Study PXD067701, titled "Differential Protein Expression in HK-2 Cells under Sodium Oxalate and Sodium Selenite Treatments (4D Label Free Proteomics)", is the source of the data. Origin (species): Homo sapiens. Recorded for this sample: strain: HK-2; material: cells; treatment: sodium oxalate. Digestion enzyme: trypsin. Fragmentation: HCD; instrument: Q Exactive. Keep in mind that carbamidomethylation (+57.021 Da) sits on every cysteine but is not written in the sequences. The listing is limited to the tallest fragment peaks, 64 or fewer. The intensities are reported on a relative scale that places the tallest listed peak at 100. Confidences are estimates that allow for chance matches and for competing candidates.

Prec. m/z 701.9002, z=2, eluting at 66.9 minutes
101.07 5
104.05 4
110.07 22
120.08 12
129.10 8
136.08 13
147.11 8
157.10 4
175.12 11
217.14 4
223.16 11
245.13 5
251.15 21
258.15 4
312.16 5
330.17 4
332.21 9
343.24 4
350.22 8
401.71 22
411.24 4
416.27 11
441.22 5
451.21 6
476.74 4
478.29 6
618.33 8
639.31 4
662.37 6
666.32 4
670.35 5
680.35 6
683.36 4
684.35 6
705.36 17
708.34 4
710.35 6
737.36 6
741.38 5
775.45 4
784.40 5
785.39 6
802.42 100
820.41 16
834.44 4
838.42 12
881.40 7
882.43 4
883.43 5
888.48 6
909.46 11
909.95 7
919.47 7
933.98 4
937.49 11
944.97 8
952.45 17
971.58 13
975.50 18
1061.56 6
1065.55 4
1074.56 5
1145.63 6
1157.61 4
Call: SAVSSPVLFSPVGR
Assignment confidence: 0.70
Neutral mass: 1401.786 Da
Assignments: 120.08: immonium F, 175.12: y1, 258.15: b3, 411.24: y4-NH3, 662.37: y6, 775.45: y7, 888.48: b9, 971.58: y9, 975.50: b10, 1145.63: y11